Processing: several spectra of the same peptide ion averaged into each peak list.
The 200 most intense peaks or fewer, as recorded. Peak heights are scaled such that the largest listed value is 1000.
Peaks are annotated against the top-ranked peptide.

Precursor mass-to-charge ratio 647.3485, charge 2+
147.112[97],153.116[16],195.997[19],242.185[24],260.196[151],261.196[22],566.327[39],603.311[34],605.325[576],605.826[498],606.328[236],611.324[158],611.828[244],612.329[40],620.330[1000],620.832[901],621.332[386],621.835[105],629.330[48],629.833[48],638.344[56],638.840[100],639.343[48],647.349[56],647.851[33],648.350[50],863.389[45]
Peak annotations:
147.112,y1
242.185,y2-H2O
260.196,y2
261.196,y2 M+1
638.344,prec-H2O++
638.840,prec-NH3++
639.343,prec-NH3++ M+1
647.349,prec++
647.851,prec++ M+1
648.350,prec++ M+2
Candidates:
1. DTSK(+162.05)NQVVLK (tentative)

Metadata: How were the ions fragmented? By HCD.